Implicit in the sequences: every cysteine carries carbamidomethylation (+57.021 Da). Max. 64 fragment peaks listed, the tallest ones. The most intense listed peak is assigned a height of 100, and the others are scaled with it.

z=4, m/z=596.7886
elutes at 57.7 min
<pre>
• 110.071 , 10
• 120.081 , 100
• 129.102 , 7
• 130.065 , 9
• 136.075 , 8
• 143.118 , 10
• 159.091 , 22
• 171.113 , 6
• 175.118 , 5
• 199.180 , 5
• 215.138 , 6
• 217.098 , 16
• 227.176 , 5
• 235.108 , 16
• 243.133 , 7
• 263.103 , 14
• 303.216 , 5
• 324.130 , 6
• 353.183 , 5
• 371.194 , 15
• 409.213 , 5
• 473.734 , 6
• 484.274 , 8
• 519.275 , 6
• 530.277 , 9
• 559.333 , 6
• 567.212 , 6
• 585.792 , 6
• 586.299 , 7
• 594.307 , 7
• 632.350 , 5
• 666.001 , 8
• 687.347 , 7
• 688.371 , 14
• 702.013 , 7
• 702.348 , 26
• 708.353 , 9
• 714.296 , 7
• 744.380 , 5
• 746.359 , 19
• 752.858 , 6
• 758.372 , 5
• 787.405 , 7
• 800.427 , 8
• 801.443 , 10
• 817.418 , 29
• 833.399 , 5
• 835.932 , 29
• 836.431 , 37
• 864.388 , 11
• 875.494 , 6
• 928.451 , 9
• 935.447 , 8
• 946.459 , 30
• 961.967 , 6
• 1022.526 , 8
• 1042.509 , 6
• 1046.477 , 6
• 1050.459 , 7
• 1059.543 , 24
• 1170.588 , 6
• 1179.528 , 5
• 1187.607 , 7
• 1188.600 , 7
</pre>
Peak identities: 110.071 is immonium H | 120.081 is immonium F | 129.102 is y1-H2O | 159.091 is immonium W | 215.138 is internal-LE-CO | 235.108 is a2 | 243.133 is internal-LE | 263.103 is b2 | 303.216 is y2 | 324.130 is internal-ADH | 353.183 is internal-QLE-H2O | 371.194 is internal-QLE | 409.213 is y6++ | 473.734 is y7++ | 530.277 is y8++ | 559.333 is y4 | 585.792 is y9-NH3++ | 586.299 is y9-NH3++ 13C | 594.307 is y9++ | 687.347 is y10++ | 688.371 is y5 | 746.359 is y18+++ | 787.405 is y12++ | 817.418 is y6 | 835.932 is y13++ | 836.431 is y13++ 13C | 928.451 is y7-H2O | 946.459 is y7 | 961.967 is y15++ | 1059.543 is y8 | 1170.588 is y9-NH3 | 1179.528 is b10-H2O | 1187.607 is y9 | 1188.600 is y9 13C
Call: FDQADHPSLWQLEEEQQRK (confident, 99%)
Formula: C104H154N30O35 | Monoisotopic mass: 2383.1193 Da | Error: +2.5 ppm | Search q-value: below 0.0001 | Source protein: Ubiquinol cytochrome c oxidoreductase, putative (TGME49_320220, A0A125YZC1) | Location: 185-203 | Organism: Toxoplasma gondii | Observed mass: 2383.125 Da | Residues whose order the peaks leave open: Q3-A4, D5-H6, S8-L9, R18-K19

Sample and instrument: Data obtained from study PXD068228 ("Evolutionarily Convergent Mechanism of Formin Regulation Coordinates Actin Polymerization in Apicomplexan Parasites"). The sample material stems from Toxoplasma gondii ME49. Sample details: strain: ME49; extract: in-gel tryptic digest. The digest was prepared with trypsin. Run on Orbitrap Eclipse.